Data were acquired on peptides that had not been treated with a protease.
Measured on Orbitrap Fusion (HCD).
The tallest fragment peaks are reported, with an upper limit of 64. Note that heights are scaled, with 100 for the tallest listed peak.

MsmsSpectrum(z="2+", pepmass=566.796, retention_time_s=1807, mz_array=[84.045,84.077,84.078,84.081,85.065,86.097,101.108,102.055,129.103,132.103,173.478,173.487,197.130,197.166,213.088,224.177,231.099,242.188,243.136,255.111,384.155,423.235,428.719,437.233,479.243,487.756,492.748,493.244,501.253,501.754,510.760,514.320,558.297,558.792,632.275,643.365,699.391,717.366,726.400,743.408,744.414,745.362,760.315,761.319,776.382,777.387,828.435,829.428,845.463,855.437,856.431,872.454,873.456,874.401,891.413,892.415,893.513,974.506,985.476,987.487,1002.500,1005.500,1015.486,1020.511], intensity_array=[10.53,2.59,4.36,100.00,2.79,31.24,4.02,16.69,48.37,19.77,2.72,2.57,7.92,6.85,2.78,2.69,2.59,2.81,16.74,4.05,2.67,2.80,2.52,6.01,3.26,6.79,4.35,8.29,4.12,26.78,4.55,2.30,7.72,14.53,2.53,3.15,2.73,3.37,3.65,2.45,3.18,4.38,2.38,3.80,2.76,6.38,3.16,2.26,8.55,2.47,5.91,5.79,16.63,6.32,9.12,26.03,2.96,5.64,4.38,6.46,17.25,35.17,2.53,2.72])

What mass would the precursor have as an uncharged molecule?
1131.577 Da = 2 × (m/z − 1.00728).

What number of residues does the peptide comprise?
Peptide length = 9 residues.

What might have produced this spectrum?
KLDRETEEL
Confidence in the match: very strong
Other possibilities: nothing close

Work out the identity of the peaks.
  84.081 K-NH3 immonium
  86.097 L/I immonium
  132.103 y1
  243.136 y2-H2O
  102.055 E immonium
  84.045 E-H2O immonium
  891.413 y7
  872.454 b7
  501.253 b8 2+
  101.108 a1
  242.188 b2
  776.382 y6
  224.177 b2-H2O
  743.408 b6

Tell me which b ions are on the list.
b2, b6, b7 and b8.

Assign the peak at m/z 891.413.
The annotation at m/z 891.413 is y7, which stands for the last 7 residues (DRETEEL), charge 1+.